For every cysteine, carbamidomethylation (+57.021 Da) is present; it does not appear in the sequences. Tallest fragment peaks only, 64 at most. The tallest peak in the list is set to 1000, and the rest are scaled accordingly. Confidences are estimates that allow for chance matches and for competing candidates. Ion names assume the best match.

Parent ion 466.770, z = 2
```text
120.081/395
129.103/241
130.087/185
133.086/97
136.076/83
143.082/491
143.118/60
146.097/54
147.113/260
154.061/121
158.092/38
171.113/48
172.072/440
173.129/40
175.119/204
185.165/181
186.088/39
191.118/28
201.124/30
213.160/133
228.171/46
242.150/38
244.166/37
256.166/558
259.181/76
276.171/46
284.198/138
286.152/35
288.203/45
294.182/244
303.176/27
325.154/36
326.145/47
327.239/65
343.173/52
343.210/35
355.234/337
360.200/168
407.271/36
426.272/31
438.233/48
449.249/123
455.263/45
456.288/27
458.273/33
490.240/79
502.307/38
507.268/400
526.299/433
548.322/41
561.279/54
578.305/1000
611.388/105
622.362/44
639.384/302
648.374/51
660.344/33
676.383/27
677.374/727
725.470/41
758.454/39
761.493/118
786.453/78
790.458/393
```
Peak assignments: 175.119 y1 +R, 303.176 y2 +Q, 360.200 y3 +G, 507.268 y4 +F, 578.305 y5 +A, 677.374 y6 +V, 790.458 y7 +L, 143.082 b1 +(carb)-V, 256.166 b2 +L, 355.234 b3 +V, 426.272 b4 +A, 158.092 y1-NH3, 286.152 y2-NH3, 343.173 y3-NH3, 490.240 y4-NH3, 561.279 y5-NH3, 660.344 y6-NH3, 228.171 a2, 327.239 a3, 143.118 int. VA-CO, 171.113 int. VA, 185.165 int. LV-CO, 186.088 int. GQ, 213.160 int. LV, 284.198 int. LVA, 120.081 Imm-F
Peptide candidates:
- (carb)-VLVAFGQR	very strong
Molecular formula: C42H69N13O11 | Explained intensity: 60% | Protein: Trafficking protein particle complex subunit 4 (TRAPPC4, Q9Y296) | Organism: Homo sapiens | Precursor neutral mass: 931.525 Da

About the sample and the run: The sample was sourced from Homo sapiens. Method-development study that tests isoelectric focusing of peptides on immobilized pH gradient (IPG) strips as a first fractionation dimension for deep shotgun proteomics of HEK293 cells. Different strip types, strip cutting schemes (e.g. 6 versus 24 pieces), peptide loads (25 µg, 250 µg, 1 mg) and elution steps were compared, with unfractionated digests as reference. The sample: run type: fraction series; strain: HEK293; material: cells; dose: 250 µg peptide; fraction: 05. Digest: trypsin. Frag. method: HCD.